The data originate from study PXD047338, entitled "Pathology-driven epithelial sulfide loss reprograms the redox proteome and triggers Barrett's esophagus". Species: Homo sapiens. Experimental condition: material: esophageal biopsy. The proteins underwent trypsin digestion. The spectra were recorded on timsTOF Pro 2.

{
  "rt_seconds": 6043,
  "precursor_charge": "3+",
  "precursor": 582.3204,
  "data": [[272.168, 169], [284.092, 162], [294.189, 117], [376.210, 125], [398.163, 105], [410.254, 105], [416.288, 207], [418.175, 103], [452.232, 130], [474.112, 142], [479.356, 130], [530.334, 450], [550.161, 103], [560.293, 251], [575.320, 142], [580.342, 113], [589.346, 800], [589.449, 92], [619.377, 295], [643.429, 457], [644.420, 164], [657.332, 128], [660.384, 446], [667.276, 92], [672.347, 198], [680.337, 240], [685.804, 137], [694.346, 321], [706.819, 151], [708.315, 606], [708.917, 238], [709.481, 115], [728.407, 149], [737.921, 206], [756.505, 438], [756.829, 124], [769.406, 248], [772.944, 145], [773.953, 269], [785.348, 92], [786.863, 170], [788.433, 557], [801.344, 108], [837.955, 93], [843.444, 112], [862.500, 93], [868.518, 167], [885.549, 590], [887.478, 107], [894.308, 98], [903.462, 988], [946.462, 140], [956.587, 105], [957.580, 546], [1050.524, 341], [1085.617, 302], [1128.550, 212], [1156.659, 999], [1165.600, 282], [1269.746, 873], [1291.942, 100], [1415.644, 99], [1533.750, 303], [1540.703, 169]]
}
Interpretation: AEAGFLAEAELLNLRK
Match probability: 99%
PTMs: none | Molecular formula: C78H129N21O24 | Calculated monoisotopic mass: 1743.9519 Da | Mass error: -7.2 ppm | Protein's organism: Homo sapiens | Order taken from the database: A1-E2, A3-G4, N13-K16
Peak annotations: 530.33 -> y4; 643.43 -> y5; 708.92 -> y12 2+; 728.41 -> y13-H2O 2+; 756.51 -> y6; 772.94 -> y14 2+; 868.52 -> y7-NH3; 885.55 -> y7; 956.59 -> y8; 1085.62 -> y9; 1156.66 -> y10; 1269.75 -> y11